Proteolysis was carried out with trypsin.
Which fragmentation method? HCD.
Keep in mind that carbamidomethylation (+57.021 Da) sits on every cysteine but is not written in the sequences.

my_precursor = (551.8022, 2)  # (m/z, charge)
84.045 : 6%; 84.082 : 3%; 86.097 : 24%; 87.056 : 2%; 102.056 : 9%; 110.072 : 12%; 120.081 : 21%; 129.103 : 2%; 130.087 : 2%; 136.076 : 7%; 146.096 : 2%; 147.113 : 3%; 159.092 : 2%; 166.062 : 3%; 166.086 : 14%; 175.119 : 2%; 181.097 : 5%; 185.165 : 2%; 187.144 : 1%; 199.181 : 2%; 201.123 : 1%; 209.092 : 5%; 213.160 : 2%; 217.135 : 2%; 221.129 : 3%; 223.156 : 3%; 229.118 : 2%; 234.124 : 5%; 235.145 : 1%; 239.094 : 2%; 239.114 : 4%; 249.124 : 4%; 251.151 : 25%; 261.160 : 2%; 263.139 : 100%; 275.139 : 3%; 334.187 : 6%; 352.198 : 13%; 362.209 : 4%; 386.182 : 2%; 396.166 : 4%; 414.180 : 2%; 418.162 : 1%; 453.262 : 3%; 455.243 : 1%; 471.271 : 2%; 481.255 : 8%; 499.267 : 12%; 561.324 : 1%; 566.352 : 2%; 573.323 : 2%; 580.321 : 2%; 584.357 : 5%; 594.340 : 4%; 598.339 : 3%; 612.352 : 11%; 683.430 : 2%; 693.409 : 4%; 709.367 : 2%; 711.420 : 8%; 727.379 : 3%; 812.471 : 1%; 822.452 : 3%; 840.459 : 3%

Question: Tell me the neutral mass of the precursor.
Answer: First m/z − 1.00728, then × 2: 1101.590 Da.

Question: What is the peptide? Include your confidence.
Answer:
1. LHTFIVEPF: confident, 99%

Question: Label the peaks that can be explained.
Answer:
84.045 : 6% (E-H2O immonium); 84.082 : 3% (?); 86.097 : 24% (L/I immonium); 87.056 : 2% (?); 102.056 : 9% (E immonium); 110.072 : 12% (H immonium); 120.081 : 21% (F immonium); 129.103 : 2% (?); 130.087 : 2% (?); 136.076 : 7% (?); 146.096 : 2% (?); 147.113 : 3% (?); 159.092 : 2% (?); 166.062 : 3% (?); 166.086 : 14% (y1); 175.119 : 2% (?); 181.097 : 5% (?); 185.165 : 2% (int(IV-CO)); 187.144 : 1% (?); 199.181 : 2% (?); 201.123 : 1% (int(VE-CO)); 209.092 : 5% (?); 213.160 : 2% (int(IV)); 217.135 : 2% (?); 221.129 : 3% (int(TF-CO)); 223.156 : 3% (a2); 229.118 : 2% (int(VE)); 234.124 : 5% (?); 235.145 : 1% (?); 239.094 : 2% (?); 239.114 : 4% (int(HT)); 249.124 : 4% (int(TF)); 251.151 : 25% (b2); 261.160 : 2% (int(FI)); 263.139 : 100% (y2); 275.139 : 3% (?); 334.187 : 6% (b3-H2O); 352.198 : 13% (b3); 362.209 : 4% (int(TFI)); 386.182 : 2% (int(HTF)); 396.166 : 4% (?); 414.180 : 2% (?); 418.162 : 1% (?); 453.262 : 3% (?); 455.243 : 1% (?); 471.271 : 2% (a4); 481.255 : 8% (b4-H2O); 499.267 : 12% (b4); 561.324 : 1% (?); 566.352 : 2% (?); 573.323 : 2% (?); 580.321 : 2% (?); 584.357 : 5% (a5); 594.340 : 4% (b5-H2O); 598.339 : 3% (?); 612.352 : 11% (b5); 683.430 : 2% (?); 693.409 : 4% (b6-H2O); 709.367 : 2% (?); 711.420 : 8% (b6); 727.379 : 3% (?); 812.471 : 1% (a7); 822.452 : 3% (b7-H2O); 840.459 : 3% (b7)

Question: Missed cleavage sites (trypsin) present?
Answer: No site was missed.